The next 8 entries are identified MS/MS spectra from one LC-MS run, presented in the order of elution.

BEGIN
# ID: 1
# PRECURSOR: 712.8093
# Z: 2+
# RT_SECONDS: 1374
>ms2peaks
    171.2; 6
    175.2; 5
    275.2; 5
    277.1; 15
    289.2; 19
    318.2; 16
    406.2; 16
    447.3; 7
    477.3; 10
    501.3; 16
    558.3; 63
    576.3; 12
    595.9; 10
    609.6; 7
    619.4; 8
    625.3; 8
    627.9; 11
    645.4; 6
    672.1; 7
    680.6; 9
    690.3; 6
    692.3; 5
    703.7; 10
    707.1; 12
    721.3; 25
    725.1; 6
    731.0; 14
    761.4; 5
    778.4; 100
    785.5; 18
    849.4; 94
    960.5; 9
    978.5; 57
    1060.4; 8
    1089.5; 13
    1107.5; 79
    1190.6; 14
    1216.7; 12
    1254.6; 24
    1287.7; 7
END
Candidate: AVM[Oxidation]EEAGYGPDNR
Confidence: high
Other possibilities: none
Elemental formula: C58H89N17O23S
Precursor error: +0.2 ppm
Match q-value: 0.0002
Precursor neutral mass: 1423.604 Da
Peak assignments:
m/z 778.4: y7
m/z 849.4: y8
m/z 1107.5: y10
m/z 558.3: y5
m/z 978.5: y9
m/z 721.3: y6
m/z 1254.6: y11
m/z 289.2: y2
m/z 318.2: b3
m/z 501.3: y4
m/z 1089.5: y10-18
m/z 576.3: b5
m/z 627.9: y11^2+
m/z 703.7: p-18^2+
m/z 960.5: y9-18
m/z 619.4: a6
m/z 447.3: b4
m/z 171.2: b2
m/z 761.4: y7-17
m/z 175.2: y1

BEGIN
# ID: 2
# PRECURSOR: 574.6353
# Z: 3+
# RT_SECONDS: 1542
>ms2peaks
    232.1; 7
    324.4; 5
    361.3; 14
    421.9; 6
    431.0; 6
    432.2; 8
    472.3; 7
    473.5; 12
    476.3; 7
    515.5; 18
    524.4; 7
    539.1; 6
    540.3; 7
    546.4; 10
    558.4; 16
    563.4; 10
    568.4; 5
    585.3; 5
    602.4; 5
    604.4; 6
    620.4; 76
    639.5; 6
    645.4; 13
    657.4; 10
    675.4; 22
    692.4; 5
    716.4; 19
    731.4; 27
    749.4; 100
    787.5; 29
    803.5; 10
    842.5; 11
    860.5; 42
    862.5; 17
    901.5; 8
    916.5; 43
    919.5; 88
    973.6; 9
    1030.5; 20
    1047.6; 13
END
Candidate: AKTSTSVQGLEGSDTLK
Confidence: high
Other possibilities: none
Elemental formula: C71H124N20O29
Precursor error: -0.1 ppm
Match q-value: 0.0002
Precursor neutral mass: 1720.884 Da
Peak assignments:
m/z 749.4: y7
m/z 919.5: y9
m/z 620.4: y6
m/z 860.5: b9
m/z 731.4: y7-18
m/z 675.4: b7
m/z 1030.5: y10-17
m/z 515.5: y10-18^2+
m/z 862.5: y8
m/z 558.4: b6-18
m/z 361.3: y3
m/z 1047.6: y10
m/z 842.5: b9-18
m/z 657.4: b7-18
m/z 563.4: y5
m/z 803.5: b8
m/z 546.4: y5-17
m/z 973.6: b10
m/z 901.5: y9-18
m/z 476.3: y4
m/z 472.3: b5-17
m/z 524.4: y10^2+
m/z 431.0: b9^2+
m/z 421.9: b9-18^2+
m/z 602.4: y6-18

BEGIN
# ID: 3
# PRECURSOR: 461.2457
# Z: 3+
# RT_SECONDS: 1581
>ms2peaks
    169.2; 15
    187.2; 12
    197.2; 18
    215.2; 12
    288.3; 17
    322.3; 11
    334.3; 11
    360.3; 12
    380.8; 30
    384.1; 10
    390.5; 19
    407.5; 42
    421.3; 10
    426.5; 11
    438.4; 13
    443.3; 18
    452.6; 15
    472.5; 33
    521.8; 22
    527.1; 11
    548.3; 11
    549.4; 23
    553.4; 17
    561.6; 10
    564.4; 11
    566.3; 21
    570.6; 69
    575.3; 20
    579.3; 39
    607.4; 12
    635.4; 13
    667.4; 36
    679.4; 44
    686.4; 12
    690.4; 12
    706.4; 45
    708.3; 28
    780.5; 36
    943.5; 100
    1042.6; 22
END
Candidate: GANPVYLNYSKR
Confidence: high
Other possibilities: none
Elemental formula: C62H96N18O18
Precursor error: +0.2 ppm
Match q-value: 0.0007
Precursor neutral mass: 1380.715 Da
Peak assignments:
m/z 943.5: y7
m/z 570.6: y9^2+
m/z 667.4: y5
m/z 780.5: y6
m/z 472.5: y7^2+
m/z 380.8: y9^3+
m/z 1042.6: y8
m/z 521.8: y8^2+
m/z 553.4: y4
m/z 215.2: a3
m/z 334.3: y5^2+
m/z 421.3: b5-18
m/z 561.6: y9-18^2+

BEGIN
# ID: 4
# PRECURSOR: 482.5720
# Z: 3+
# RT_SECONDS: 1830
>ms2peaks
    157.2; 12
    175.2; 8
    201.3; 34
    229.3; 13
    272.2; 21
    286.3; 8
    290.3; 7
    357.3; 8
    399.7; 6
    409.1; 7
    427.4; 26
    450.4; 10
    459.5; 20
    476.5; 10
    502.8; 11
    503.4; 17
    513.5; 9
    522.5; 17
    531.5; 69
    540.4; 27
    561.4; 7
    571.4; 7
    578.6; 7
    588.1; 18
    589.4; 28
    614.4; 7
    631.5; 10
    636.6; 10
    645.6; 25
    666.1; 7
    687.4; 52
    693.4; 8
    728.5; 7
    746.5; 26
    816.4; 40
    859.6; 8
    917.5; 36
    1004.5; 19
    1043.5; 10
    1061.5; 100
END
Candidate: GVDIGSTEFLHDR
Confidence: high
Other possibilities: none
Elemental formula: C62H96N18O22
Precursor error: -0.3 ppm
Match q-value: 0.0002
Precursor neutral mass: 1444.694 Da
Peak assignments:
m/z 1061.5: y9
m/z 531.5: y9^2+
m/z 687.4: y5
m/z 816.4: y6
m/z 917.5: y7
m/z 540.4: y4
m/z 427.4: y3
m/z 645.6: y11^2+
m/z 272.2: b3 or y2-18
m/z 459.5: y7^2+
m/z 1004.5: y8
m/z 588.1: y10^2+
m/z 522.5: y9-18^2+
m/z 157.2: b2 or y1-18
m/z 502.8: y8^2+
m/z 636.6: b12^2+ or y11-18^2+
m/z 450.4: y7-18^2+
m/z 1043.5: y9-18
m/z 357.3: a4
m/z 175.2: y1
m/z 290.3: y2
m/z 399.7: y6-18^2+

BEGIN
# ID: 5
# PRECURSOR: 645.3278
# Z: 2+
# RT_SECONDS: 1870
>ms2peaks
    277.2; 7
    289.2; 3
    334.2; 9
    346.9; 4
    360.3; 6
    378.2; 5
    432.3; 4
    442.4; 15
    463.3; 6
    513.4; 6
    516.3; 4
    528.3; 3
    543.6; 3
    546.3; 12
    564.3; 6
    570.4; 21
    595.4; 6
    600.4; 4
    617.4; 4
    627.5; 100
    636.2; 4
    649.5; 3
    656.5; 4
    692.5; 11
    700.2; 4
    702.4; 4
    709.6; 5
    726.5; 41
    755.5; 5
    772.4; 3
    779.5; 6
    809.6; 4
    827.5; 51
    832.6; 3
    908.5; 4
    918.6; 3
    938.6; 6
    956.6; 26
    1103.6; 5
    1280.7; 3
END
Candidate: DAFETVGGAPLGR
Confidence: high
Other possibilities: none
Elemental formula: C56H88N16O19
Precursor error: -0.1 ppm
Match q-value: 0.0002
Precursor neutral mass: 1288.641 Da
Peak assignments:
m/z 627.5: y7
m/z 827.5: y9
m/z 726.5: y8
m/z 956.6: y10
m/z 570.4: y6
m/z 442.4: y4
m/z 546.3: b5-18
m/z 692.5: a7
m/z 334.2: b3
m/z 938.6: y10-18
m/z 463.3: b4
m/z 564.3: b5
m/z 513.4: y5
m/z 1103.6: y11
m/z 709.6: y8-17
m/z 809.6: y9-18
m/z 702.4: b7-18

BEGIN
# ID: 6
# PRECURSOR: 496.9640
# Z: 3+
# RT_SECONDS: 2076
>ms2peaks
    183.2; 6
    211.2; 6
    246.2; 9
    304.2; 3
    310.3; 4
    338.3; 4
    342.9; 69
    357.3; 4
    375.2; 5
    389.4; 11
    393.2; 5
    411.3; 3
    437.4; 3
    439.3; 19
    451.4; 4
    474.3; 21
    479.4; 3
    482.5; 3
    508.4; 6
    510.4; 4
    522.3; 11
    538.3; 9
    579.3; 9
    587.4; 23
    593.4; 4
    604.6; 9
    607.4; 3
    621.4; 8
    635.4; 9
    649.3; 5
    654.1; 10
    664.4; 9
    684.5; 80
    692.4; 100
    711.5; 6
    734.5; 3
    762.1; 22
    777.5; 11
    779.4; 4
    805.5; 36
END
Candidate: ALAHELGIPLVEVK
Confidence: high
Other possibilities: none
Elemental formula: C69H117N17O19
Precursor error: -0.7 ppm
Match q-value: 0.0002
Precursor neutral mass: 1487.870 Da
Peak assignments:
m/z 692.4: b7
m/z 684.5: y6
m/z 342.9: y6^2+
m/z 805.5: b8
m/z 587.4: y5
m/z 474.3: y4
m/z 777.5: a8
m/z 522.3: b5
m/z 664.4: a7
m/z 635.4: b6
m/z 246.2: y2
m/z 508.4: b10^2+
m/z 393.2: b4
m/z 357.3: y3-18

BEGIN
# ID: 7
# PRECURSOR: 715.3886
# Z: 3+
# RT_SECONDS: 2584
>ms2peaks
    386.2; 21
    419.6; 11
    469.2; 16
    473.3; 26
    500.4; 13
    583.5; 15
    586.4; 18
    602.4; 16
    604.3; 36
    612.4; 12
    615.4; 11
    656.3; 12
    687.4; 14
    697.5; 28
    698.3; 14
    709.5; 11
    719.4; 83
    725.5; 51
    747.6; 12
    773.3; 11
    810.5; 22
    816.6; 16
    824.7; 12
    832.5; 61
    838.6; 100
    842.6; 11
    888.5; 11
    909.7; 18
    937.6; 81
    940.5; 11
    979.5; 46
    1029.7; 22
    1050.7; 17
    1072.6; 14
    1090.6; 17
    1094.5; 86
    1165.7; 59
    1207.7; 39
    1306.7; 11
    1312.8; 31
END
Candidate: LRDIGGLIVIDFIDMSPNR
Confidence: high
Other possibilities: none
Elemental formula: C95H158N26O28S
Precursor error: -0.9 ppm
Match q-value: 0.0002
Precursor neutral mass: 2143.144 Da
Peak assignments:
m/z 838.6: b8
m/z 1094.5: y9
m/z 719.4: y6
m/z 937.6: b9
m/z 832.5: y7
m/z 1165.7: b11
m/z 725.5: b7
m/z 979.5: y8
m/z 1207.7: y10
m/z 604.3: y5
m/z 1312.8: b12
m/z 697.5: a7
m/z 473.3: y4
m/z 810.5: a8
m/z 386.2: y3
m/z 586.4: y5-18
m/z 1050.7: b10
m/z 469.2: b9^2+
m/z 583.5: b11^2+
m/z 612.4: b6
m/z 1306.7: y11
m/z 709.5: p-18^3+

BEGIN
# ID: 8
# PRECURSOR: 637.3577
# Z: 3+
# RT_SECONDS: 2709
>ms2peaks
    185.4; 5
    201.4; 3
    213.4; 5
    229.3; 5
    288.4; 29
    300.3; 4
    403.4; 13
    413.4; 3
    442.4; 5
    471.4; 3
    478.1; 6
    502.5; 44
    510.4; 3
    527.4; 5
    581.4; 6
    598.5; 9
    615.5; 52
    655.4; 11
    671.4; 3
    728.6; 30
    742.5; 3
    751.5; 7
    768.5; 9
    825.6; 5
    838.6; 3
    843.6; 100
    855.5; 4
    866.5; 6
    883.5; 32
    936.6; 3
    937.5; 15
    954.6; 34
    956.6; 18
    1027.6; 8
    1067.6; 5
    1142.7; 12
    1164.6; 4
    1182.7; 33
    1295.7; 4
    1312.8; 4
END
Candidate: VLAENAGLDAIDLLVDLR
Confidence: high
Other possibilities: none
Elemental formula: C84H144N22O28
Precursor error: -0.4 ppm
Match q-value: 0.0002
Precursor neutral mass: 1909.051 Da
Peak assignments:
m/z 843.6: y7
m/z 615.5: y5
m/z 502.5: y4
m/z 954.6: b10
m/z 1182.7: b12
m/z 883.5: b9
m/z 728.6: y6
m/z 288.4: y2
m/z 956.6: y8
m/z 937.5: b10-17
m/z 403.4: y3
m/z 1142.7: y10
m/z 655.4: b7
m/z 598.5: b6
m/z 768.5: b8
m/z 1027.6: y9
m/z 751.5: b8-17
m/z 478.1: b10^2+
m/z 581.4: b6-17
m/z 866.5: b9-17
m/z 442.4: b9^2+
m/z 1067.6: b11
m/z 185.4: a2
m/z 527.4: b5
m/z 825.6: y7-18
m/z 213.4: b2
m/z 1312.8: y12
m/z 1295.7: b13
m/z 1164.6: b12-18
m/z 510.4: b5-17
m/z 936.6: b10-18
m/z 413.4: b4

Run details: Conditions of this sample: run type: fraction series; organism: Candidatus Nanohaloarchaeum antarcticus with Halorubrum lacusprofundi (enrichment co-culture); material: cells (whole cell protein extract); extract: SDS-PAGE gel slice, in-gel trypsin digest; fraction: gel slice 52-95 kDa. The proteins had been digested by trypsin. The peptides were measured on Orbitrap Fusion Lumos. Fragment m/z values are accurate only to about 0.5.